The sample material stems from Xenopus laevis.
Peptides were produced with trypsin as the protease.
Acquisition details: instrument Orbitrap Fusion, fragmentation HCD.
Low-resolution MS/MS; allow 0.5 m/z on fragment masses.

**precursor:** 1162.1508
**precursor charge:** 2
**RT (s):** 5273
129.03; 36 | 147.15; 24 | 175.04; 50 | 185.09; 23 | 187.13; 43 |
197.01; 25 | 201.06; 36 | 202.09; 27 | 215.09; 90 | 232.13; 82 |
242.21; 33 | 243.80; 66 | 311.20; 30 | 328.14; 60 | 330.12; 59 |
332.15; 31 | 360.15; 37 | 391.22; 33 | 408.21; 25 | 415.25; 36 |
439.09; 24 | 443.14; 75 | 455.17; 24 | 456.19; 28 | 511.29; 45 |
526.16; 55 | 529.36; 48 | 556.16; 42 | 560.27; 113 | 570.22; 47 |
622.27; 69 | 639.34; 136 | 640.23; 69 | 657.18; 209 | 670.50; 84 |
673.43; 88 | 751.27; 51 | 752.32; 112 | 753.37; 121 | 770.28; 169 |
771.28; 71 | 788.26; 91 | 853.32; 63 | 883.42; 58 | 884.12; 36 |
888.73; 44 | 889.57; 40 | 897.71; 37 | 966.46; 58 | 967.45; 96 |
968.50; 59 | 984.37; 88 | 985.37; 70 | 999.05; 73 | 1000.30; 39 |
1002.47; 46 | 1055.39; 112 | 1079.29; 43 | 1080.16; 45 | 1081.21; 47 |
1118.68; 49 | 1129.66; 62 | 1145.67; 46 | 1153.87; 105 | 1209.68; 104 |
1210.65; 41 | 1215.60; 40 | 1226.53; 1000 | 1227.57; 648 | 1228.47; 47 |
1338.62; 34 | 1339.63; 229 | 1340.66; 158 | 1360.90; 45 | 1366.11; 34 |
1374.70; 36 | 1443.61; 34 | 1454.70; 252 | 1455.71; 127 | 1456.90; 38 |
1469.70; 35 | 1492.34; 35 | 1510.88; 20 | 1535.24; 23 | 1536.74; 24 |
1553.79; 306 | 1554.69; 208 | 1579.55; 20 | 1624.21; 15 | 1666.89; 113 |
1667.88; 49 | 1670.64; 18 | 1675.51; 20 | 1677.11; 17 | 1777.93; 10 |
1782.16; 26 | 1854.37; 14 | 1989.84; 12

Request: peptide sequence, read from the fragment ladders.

The neutral mass is 2322.287 Da for the 2+ precursor at m/z 1162.1508.

Reading from the C-terminal end, the y series starts at water plus a proton (19.018):
y1 175.04: +156.02 = R
y2 232.13: +57.09 = G
y3 360.15: +128.02 = K/Q
y5 560.27: +200.12 = perhaps A + E, or C + P, or L/I + S, or T + V (order unknown)
y6 673.43: +113.16 = L/I
y7 788.26: +114.83 = D
y 1129.66: +341.40 = an unread stretch
y 1226.53: +96.87 = P
y 1339.63: +113.10 = L/I
y 1454.70: +115.07 = D
y 1553.79: +99.09 = V
y 1666.89: +113.10 = L/I
From the final y ion to the full peptide (MH+): 656.40 = an unread stretch

b series read N-terminus first; origin at a proton (1.007):
b2 215.09: +214.08 = perhaps D + V, or L/I + T (order unknown)
b3 328.14: +113.05 = L/I
b4 415.25: +87.11 = S
b5 529.36: +114.11 = N
b6 657.18: +127.82 = K/Q
b7 770.28: +113.10 = L/I
b9 984.37: +214.09 = perhaps D + V, or L/I + T (order unknown)

What the steps support is <gap 214.08>LSN(K/Q)LVDLP<gap 341.40>DL<gap 200.12>(K/Q)GR; they leave the rest open. Each L may be isoleucine.

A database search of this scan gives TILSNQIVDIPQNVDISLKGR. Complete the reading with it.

TI weighs 214.132, for the gap of 214.08.
QNV weighs 341.170, for the gap of 341.40.
SL weighs 200.116, for the gap of 200.12.
The whole peptide comes to 2322.291 Da, against 2322.287 measured.

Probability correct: 99%
Peaks accounted for:
* 175.04 = y1
* 187.13 = a2
* 197.01 = b2-H2O
* 215.09 = b2
* 232.13 = y2
* 328.14 = b3
* 360.15 = y3
* 415.25 = b4
* 455.17 = y4-H2O
* 456.19 = y4-NH3
* 511.29 = b5-H2O
* 529.36 = b5
* 560.27 = y5
* 639.34 = b6-H2O
* 657.18 = b6
* 670.50 = y12^2+
* 673.43 = y6
* 752.32 = b7-H2O
* 753.37 = b7-NH3
* 770.28 = b7
* 788.26 = y7
* 966.46 = b9-H2O
* 967.45 = b9-NH3
* 968.50 = b9-NH3 isotope
* 984.37 = b9
* 985.37 = b9 isotope
* 1055.39 = y19^2+
* 1129.66 = y10
* 1153.87 = precursor-NH3^2+
* 1209.68 = y11-NH3
* 1210.65 = y11-NH3 isotope
* 1226.53 = y11
* 1227.57 = y11 isotope
* 1339.63 = y12
* 1340.66 = y12 isotope
* 1454.70 = y13
* 1455.71 = y13 isotope
* 1536.74 = y14-NH3
* 1553.79 = y14
* 1554.69 = y14 isotope
* 1666.89 = y15
* 1667.88 = y15 isotope
* 1777.93 = y16-NH3